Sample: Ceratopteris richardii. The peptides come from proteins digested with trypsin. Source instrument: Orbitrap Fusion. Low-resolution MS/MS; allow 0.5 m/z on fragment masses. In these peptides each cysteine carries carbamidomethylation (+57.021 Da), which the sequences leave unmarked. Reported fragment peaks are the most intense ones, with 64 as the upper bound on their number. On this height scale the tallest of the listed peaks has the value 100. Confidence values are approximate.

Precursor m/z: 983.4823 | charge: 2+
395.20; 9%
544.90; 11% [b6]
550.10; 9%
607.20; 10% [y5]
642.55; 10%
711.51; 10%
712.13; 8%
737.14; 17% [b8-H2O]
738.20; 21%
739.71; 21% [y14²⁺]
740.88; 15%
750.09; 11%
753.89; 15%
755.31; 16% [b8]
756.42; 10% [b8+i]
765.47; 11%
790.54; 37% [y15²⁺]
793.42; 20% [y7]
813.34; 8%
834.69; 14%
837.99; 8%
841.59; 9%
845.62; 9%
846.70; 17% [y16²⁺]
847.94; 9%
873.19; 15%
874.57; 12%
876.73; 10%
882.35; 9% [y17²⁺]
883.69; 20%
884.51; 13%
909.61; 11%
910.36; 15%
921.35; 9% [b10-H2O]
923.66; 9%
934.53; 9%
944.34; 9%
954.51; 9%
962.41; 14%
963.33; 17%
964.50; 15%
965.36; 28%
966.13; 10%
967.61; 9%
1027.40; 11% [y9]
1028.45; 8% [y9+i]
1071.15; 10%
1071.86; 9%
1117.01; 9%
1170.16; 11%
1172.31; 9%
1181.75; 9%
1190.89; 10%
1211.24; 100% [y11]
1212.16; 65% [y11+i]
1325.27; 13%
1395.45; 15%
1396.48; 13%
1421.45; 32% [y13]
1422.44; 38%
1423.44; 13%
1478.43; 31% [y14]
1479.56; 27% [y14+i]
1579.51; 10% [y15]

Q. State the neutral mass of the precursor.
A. Evaluating 2 × (m/z − 1.00728) gives 1964.950 Da.

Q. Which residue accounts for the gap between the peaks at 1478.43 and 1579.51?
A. Observed difference: 101.08. Matching residue: threonine (T). Residue mass: 101.05.

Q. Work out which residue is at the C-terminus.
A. Residue: arginine (R).

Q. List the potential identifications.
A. SDALTGPLPSSFGEMTSLR, 99%